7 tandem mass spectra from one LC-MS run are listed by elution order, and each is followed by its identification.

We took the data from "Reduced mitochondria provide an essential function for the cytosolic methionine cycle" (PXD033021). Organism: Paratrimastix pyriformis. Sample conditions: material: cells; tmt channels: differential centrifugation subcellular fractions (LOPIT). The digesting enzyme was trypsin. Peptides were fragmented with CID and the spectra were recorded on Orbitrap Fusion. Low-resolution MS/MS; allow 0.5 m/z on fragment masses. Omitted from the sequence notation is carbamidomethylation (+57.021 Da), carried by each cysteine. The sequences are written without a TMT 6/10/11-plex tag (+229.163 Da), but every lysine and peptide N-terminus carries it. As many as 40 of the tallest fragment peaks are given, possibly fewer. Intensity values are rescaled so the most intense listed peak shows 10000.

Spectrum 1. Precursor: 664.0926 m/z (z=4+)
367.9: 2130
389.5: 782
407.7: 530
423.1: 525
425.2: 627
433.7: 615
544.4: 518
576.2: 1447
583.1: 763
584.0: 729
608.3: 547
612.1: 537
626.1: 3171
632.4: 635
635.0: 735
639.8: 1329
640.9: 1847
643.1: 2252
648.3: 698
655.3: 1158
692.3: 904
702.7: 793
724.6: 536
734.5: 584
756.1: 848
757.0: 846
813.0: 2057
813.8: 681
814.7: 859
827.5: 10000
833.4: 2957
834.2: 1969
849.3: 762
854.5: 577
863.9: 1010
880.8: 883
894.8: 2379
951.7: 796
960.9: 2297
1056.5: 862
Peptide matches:
- GGFSRPPPPQPYGGYPPERPDR	99%
Mods: only the fixed ones
Calculated mass: 2652.3400 Da
Measured neutral mass: 2652.341 Da
Interpreted peaks: b(21)(3+) 827.5; b(10)(2+) 626.1; b(15)(2+) 894.8; y(17)(2+) 960.9; b(5)(2+) 367.9; b(14)(2+) 813.0; y(17)(3+) 640.9; y(15)(3+) 576.2; y(5)-17 655.3; y(15)(2+) 863.9; b(18)(2+) 1056.5; y(14)(2+) 814.7; b(12)(2+) 756.1; y(12)(2+) 702.7; b(5) 734.5; y(15)-18(2+) 854.5

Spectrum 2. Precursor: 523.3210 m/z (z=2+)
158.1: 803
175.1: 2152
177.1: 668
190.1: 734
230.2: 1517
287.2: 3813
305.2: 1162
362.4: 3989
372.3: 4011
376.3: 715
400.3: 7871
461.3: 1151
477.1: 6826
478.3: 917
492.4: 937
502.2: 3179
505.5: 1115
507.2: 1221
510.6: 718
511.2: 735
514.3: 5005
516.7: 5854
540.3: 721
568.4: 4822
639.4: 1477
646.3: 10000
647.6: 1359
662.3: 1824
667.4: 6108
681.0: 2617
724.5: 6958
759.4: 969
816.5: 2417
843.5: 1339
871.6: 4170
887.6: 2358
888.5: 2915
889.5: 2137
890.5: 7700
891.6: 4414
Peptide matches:
- GLPAVGFR	99%
Mods: only the fixed ones
Calculated mass: 1044.6283 Da
Measured neutral mass: 1044.627 Da
Interpreted peaks: y(6) 646.3; b(2) 400.3; b(6) 724.5; b(5) 667.4; parent-18(2+) 514.3; b(4) 568.4; b(7) 871.6; a(2) 372.3; b(1) 287.2; y(1) 175.1; y(2)-17 305.2; y(4)-17 461.3; y(7) 759.4; y(4) 478.3; y(1)-17 158.1; a(4) 540.3

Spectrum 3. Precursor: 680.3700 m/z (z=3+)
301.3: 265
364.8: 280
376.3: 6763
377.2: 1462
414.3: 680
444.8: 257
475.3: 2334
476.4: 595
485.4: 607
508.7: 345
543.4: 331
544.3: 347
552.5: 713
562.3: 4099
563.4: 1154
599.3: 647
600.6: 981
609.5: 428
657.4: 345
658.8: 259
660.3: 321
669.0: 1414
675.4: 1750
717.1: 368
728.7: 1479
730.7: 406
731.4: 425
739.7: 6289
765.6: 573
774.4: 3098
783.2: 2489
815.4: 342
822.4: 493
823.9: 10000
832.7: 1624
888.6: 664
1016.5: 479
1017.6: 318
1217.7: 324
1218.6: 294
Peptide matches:
- AIANECQSNFLSVK	99%
Mods: only the fixed ones
Calculated mass: 2038.0923 Da
Measured neutral mass: 2038.088 Da
Interpreted peaks: b(13)-18(2+) 823.9; y(1) 376.3; b(11)(2+) 739.7; y(3) 562.3; b(12)-18(2+) 774.4; b(12)(2+) 783.2; y(2) 475.3; y(4) 675.4; b(13)(2+) 832.7; y(1) 13C 377.2; y(3) 13C 563.4; b(9)-18(2+) 600.6; b(8)(2+) 552.5; b(2) 414.3; b(6) 888.6; b(4) 599.3; b(3) 485.4; y(2) 13C 476.4; y(5) 822.4; b(7) 1016.5; b(7)(2+) 508.7; y(4)-18 657.4; b(8)-18(2+) 543.4; b(9) 1217.7; b(7) 13C 1017.6; b(9) 13C 1218.6; b(1) 301.3

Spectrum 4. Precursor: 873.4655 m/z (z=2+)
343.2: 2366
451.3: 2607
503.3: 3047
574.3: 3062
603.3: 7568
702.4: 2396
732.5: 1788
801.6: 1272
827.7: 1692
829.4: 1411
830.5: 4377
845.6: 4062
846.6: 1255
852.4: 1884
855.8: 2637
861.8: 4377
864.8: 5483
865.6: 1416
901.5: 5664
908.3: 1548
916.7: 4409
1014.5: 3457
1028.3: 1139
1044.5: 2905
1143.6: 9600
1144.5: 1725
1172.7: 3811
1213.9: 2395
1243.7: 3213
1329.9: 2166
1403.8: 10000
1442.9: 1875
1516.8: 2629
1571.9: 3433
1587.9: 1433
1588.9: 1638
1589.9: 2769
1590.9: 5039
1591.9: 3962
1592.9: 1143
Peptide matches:
- LCAQQALEWLER	99%
Mods: only the fixed ones
Calculated mass: 1744.9133 Da
Measured neutral mass: 1744.916 Da
Interpreted peaks: y(11) 1403.8; b(8) 1143.6; y(4) 603.3; b(6) 901.5; parent-18(2+) 864.8; y(7) 916.7; b(5) 830.5; y(6) 845.6; y(9) 1172.7; b(7) 1014.5; b(11) 1571.9; y(10) 1243.7; b(3) 574.3; b(2) 503.3; y(8) 1044.5; b(4) 702.4; b(1) 343.2; b(9) 1329.9; b(10) 1442.9; y(5) 732.5; b(8) 13C 1144.5; y(6) 13C 846.6

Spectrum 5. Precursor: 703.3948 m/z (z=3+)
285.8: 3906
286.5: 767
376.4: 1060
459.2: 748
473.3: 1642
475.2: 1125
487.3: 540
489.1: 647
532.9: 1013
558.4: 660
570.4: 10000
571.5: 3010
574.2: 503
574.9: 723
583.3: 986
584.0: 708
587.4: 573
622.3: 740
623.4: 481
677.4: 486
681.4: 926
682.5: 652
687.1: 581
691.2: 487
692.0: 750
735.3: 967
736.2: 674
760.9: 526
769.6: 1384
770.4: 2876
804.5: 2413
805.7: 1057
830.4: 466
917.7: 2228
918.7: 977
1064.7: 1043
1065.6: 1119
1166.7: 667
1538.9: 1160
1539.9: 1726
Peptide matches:
- TGVAFVLFTDEEPPK	99%
Mods: only the fixed ones
Calculated mass: 2107.1607 Da
Measured neutral mass: 2107.163 Da
Interpreted peaks: y(3) 570.4; y(3)(2+) 285.8; y(3) 13C 571.5; b(6) 804.5; b(7) 917.7; y(2) 473.3; b(12) 1538.9; y(1) 376.4; b(6) 13C 805.7; b(8) 1064.7; b(8)(2+) 532.9; b(9)(2+) 583.3; b(7) 13C 918.7; y(4)-18 681.4; b(4) 558.4; y(8)-18(2+) 587.4; b(3) 487.3; b(12)-18(2+) 760.9; a(5) 677.4

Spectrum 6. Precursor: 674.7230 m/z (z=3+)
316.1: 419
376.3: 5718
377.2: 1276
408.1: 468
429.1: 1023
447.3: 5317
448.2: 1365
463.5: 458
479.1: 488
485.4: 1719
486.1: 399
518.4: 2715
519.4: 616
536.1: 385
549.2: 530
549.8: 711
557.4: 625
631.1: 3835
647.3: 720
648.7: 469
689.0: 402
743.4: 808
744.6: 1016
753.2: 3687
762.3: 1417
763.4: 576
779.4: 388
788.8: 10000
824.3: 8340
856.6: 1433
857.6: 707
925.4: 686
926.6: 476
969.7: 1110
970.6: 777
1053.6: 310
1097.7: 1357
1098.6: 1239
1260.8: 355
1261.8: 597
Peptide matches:
- TLIGELLQYDEAAK	99%
Mods: only the fixed ones
Calculated mass: 2021.1451 Da
Measured neutral mass: 2021.147 Da
Interpreted peaks: b(12)(2+) 788.8; b(13)(2+) 824.3; y(1) 376.3; y(2) 447.3; b(9)(2+) 631.1; b(11)(2+) 753.2; y(3) 518.4; b(7)(2+) 485.4; b(6) 856.6; y(5) 762.3; y(2) 13C 448.2; b(8) 1097.7; y(1) 13C 377.2; b(7) 969.7; b(6)(2+) or y(2)-18 429.1; b(5) 743.4; b(7) 13C 970.6; y(4) 647.3; b(6) 13C 857.6; y(6) 925.4; b(3) 557.4; y(3) 13C 519.4; y(5) 13C 763.4; y(6) 13C 926.6; y(6)(2+) 463.5; b(12)-18(2+) 779.4; b(9) 1260.8; y(7) 1053.6

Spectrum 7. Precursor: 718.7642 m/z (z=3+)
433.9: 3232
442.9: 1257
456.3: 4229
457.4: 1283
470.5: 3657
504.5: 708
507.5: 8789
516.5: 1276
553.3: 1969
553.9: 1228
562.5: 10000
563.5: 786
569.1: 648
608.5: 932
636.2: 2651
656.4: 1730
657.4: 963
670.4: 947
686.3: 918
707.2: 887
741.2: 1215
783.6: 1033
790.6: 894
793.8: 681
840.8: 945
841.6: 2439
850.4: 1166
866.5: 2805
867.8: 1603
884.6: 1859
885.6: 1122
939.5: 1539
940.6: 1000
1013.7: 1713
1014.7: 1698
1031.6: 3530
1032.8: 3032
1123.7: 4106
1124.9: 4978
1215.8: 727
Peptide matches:
- VVELLTFPSPSVSIPALR	90%
Mods: only the fixed ones
Calculated mass: 2153.2663 Da
Measured neutral mass: 2153.271 Da
Interpreted peaks: y(11)(2+) 562.5; y(4) 456.3; y(11) 1123.7; y(9)(2+) 470.5; b(7) 1031.6; b(6)-18 866.5; y(12)(2+) 636.2; y(11)-18(2+) 553.3; b(6) 884.6; y(6) 656.4; b(7)-18 1013.7; y(9) 939.5; y(4) 13C 457.4; b(7)(2+) 516.5; b(6)(2+) 442.9; b(12)-18(2+) 741.2; b(14)(2+) 850.4; b(6) 13C 885.6; b(5) 783.6; y(9) 13C 940.6; y(6) 13C 657.4; b(4) 670.4; b(9)(2+) 608.5; y(13)(2+) 686.3; y(15)-18(2+) 790.6; b(9) 1215.8; b(13)(2+) 793.8